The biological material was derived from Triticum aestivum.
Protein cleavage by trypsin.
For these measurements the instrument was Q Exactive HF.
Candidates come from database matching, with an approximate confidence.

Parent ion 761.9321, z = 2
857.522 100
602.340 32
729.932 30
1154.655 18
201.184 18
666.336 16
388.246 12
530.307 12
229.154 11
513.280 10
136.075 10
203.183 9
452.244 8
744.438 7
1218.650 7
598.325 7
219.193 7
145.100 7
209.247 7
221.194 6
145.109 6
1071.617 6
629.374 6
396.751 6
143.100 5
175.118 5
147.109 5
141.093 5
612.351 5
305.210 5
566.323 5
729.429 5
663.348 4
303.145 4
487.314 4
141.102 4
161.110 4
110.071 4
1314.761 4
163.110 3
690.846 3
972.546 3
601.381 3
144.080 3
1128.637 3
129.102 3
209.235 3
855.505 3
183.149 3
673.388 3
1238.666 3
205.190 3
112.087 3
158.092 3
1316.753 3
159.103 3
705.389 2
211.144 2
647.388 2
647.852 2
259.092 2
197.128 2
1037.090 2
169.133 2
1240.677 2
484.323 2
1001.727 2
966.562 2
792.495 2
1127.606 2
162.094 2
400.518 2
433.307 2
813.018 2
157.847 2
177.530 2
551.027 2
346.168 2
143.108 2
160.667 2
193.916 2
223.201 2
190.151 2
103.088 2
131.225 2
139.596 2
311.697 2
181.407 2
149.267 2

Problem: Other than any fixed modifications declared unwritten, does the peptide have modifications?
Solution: Yes, the peptide bears an iTRAQ 8-plex tag on the N-terminus and oxidation on M1.

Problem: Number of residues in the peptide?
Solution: The peptide has 10 residues.

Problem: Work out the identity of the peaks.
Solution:
m/z 229.154: y2 +PL
m/z 484.323: y4 +RV
m/z 647.388: y5 +Y
m/z 857.522: y7 +PL
m/z 972.546: y8 +D
m/z 1071.617: y9 +V
m/z 452.244: b1 +(itraq8)-M(ox)
m/z 666.336: b3 +VD
m/z 598.325: b7++
m/z 647.852: b8++ +V
m/z 211.144: y2-H2O
m/z 487.314: b2-CH4SO
m/z 602.340: b3-CH4SO
m/z 729.932: precursor-CH4SO++
m/z 530.307: internal-PLYR
m/z 629.374: internal-PLYRV
m/z 112.087: R-NH3 immonium
m/z 136.075: Y immonium
m/z 305.210: intact tag

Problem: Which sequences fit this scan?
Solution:
1) (itraq8)-M(ox)VDPLYRVPL - 99%

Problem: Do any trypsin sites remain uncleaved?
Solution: The enzyme failed to cut after R7, giving a count of 1.

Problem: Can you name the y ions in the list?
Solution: y2, y4, y5, y7, y8 and y9.

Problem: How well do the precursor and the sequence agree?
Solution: The calculated m/z equals 761.9339; accordingly, the error equals -2.3 ppm.